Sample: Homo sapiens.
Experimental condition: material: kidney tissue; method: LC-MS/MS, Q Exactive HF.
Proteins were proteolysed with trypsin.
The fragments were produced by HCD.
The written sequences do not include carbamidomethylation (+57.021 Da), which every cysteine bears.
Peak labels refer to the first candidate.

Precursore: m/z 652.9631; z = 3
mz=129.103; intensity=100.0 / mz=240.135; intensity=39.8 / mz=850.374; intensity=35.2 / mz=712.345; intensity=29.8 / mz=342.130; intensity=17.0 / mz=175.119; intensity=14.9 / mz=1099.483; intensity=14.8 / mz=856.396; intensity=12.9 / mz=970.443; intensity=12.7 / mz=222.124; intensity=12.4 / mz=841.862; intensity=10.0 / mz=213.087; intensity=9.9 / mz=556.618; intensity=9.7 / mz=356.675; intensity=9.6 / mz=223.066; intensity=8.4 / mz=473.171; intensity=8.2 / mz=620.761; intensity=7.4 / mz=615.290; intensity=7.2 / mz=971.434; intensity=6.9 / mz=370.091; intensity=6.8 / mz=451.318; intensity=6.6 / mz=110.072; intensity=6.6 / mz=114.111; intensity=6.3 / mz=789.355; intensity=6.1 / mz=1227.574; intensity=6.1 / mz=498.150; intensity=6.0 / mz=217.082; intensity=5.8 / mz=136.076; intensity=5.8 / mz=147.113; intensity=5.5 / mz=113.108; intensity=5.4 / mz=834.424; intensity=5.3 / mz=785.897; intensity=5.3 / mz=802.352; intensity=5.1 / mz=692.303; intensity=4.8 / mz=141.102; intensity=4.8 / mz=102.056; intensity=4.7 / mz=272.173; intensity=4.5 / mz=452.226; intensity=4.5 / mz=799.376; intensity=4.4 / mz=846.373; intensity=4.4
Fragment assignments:
- 102.056: a(1)
- 136.076: Y immonium
- 175.119: y(1)
- 213.087: int(PD)
- 240.135: b(2)-H2O
- 342.130: int(PDE)
- 356.675: y(5)²⁺
- 452.226: y(3)
- 473.171: int(PDEM)
- 615.290: y(4)
- 712.345: y(5)
- 799.376: y(6)
- 841.862: y(14)-NH3²⁺
- 850.374: y(14)²⁺
- 856.396: y(7)
- 970.443: y(8)
- 1099.483: y(9)
- 1227.574: y(10)
ID: EKPDEMKENGSPYNYR
Confidence: very strong, 99%
Mods: none | Mass error: -0.4 ppm | Bond coverage: 10 of 15 | Precursor neutral mass: 1955.867 Da | Residues the ladder does not order: E1-K2, P3-M6, N14-Y15